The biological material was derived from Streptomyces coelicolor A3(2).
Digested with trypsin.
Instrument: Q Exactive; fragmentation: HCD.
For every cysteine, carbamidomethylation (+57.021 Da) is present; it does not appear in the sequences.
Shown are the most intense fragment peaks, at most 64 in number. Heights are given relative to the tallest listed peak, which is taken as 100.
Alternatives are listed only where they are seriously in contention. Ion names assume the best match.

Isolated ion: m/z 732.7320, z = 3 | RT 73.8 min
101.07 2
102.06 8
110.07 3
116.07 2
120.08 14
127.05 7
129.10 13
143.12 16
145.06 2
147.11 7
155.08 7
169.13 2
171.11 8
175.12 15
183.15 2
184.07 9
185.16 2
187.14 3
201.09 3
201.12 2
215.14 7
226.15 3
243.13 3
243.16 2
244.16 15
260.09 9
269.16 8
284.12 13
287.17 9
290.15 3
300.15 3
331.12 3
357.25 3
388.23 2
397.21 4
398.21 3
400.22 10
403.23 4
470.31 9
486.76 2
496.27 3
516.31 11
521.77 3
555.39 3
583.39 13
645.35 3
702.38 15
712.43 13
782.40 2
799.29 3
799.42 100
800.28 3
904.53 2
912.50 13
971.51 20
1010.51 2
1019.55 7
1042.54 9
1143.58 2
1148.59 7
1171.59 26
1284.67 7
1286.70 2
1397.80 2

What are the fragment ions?
| m/z | ion |
|---|---|
| 102.06 | immonium E |
| 120.08 | b2-NH3++ |
| 127.05 | internal-SG-H2O |
| 145.06 | internal-SG |
| 155.08 | internal-PG |
| 175.12 | y1 |
| 187.14 | internal-TI-CO |
| 201.09 | internal-AE |
| 201.12 | internal-VT |
| 215.14 | internal-TI |
| 243.13 | internal-IE |
| 260.09 | internal-SGD |
| 284.12 | internal-PGE |
| 300.15 | internal-GEL |
| 331.12 | internal-SGDA |
| 397.21 | internal-LPGE |
| 400.22 | y7++ |
| 403.23 | y3 |
| 470.31 | b4 |
| 496.27 | internal-PGELV |
| 516.31 | y4 |
| 521.77 | b10++ |
| 555.39 | a5 |
| 583.39 | b5 |
| 645.35 | y5 |
| 702.38 | y6 |
| 712.43 | b6 |
| 782.40 | y7-NH3 |
| 799.42 | y7 |
| 912.50 | y8 |
| 971.51 | b9 |
| 1042.54 | b10 |
| 1171.59 | b11 |
| 1284.67 | b12 |

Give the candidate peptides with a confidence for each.
RVTIIESGDAELLPGELVER [0.99]

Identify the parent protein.
DNA-directed RNA polymerase subunit beta' (rpoC, Q8CJT1), residues 1147 to 1166.

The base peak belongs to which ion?
You are looking at y7 at m/z 799.42, which corresponds to the last 7 residues (PGELVER), charge 1+.

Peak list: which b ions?
b4, b5, b6, b9, b10, b11 and b12.

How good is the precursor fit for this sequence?
Calculated m/z 732.7339 implies an error of -2.5 ppm.